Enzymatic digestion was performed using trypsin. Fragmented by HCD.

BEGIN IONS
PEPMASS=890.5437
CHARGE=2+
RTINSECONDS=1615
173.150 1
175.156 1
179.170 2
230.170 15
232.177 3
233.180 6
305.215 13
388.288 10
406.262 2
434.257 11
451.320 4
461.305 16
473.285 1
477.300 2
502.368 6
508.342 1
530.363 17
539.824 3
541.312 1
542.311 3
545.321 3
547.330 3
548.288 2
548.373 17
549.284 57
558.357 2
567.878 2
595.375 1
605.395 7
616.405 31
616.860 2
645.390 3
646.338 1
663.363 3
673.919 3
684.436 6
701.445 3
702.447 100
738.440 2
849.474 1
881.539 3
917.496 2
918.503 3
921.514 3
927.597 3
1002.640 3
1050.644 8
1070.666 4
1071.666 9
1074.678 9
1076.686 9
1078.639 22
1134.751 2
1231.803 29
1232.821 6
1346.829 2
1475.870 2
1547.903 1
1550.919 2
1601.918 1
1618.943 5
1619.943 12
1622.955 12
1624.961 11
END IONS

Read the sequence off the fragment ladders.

The precursor appears at m/z 890.5437 with charge 2+; its neutral mass is 1779.073 Da.

Starting from water plus a proton (19.018), the y series reads from the C-terminus:
y1 451.320: +432.302 = K(+304.21)
y2 548.373: +97.053 = P
y3 605.395: +57.022 = G
y4 702.447: +97.052 = P
y5 1134.751: +432.304 = K(+304.21)
y6 1231.803: +97.052 = P
y7 1346.829: +115.026 = D
From: last y ion; to: whole peptide (MH+); difference: 433.25 = E with the terminal +304.21

b ions in order from the N-terminus, measured from a proton (1.007):
b1 434.257: +433.250 = E with the terminal +304.21
b2 549.284: +115.027 = D
b3 646.338: +97.054 = P
b4 1078.639: +432.301 = K(+304.21)

matched_peptide = [+304.2071]-EDPK[+304.2071]PGPK[+304.2071]; calculated_mass = 1779.071 Da.

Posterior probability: 99%
Fragment matches: 702.447: y(4), 549.284: b(2), 616.405: y(6)++, 1231.803: y(6), 1078.639: b(4), 530.363: y(2)-H2O, 548.373: y(2), 305.215: whole tag, 434.257: b(1), 1050.644: a(4), 605.395: y(3), 684.436: y(4)-H2O, 451.320: y(1), 539.824: b(4)++, 673.919: y(7)++, 881.539: parent-H2O++, 645.390: internal-DPK[+304.2071], 1346.829: y(7), 1134.751: y(5), 406.262: a(1), 616.860: b(6)++, 567.878: y(5)++, 646.338: b(3)